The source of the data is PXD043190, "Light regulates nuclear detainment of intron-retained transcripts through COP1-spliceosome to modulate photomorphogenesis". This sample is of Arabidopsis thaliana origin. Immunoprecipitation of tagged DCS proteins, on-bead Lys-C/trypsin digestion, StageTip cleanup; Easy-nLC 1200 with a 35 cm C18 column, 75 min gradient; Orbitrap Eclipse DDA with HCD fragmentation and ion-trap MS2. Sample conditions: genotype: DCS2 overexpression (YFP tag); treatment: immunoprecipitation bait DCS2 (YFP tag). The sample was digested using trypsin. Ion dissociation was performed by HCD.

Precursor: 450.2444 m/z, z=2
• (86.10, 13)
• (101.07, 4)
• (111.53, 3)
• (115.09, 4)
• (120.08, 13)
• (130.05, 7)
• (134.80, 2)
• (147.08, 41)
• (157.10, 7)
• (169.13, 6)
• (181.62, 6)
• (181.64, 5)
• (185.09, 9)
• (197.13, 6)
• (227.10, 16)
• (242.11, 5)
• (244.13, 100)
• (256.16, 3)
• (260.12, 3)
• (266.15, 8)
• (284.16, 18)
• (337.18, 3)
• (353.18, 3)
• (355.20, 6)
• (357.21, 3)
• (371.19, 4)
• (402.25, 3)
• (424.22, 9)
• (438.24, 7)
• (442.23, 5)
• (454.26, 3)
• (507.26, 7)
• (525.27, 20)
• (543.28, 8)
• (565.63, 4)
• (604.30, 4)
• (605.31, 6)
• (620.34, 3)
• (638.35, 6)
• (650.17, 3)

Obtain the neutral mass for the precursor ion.
898.474 Da, i.e. (m/z − 1.00728) × 2.

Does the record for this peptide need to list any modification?
None to report.

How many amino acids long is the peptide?
A total of 9 residues.

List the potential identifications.
SPVSATLPQ
Reliability: secure, 99%

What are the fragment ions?
y2+: 244.13
y1+: 147.08
b6-H2O+: 525.27
b3+: 284.16
y2-NH3+: 227.10
L/I immonium: 86.10
b5-H2O+: 424.22
b2+: 185.09
b3-H2O+: 266.15
b6+: 543.28
y1-NH3+: 130.05
a2+: 157.10
internal PV-CO: 169.13
internal PV: 197.13
internal PVSA: 355.20
b7-H2O+: 638.35
internal SAT-H2O: 242.11
b5+: 442.23
b4+: 371.19
Q immonium: 101.07
a3+: 256.16
internal SAT: 260.12
y3+: 357.21
b4-H2O+: 353.18

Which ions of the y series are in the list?
y1, y2 and y3.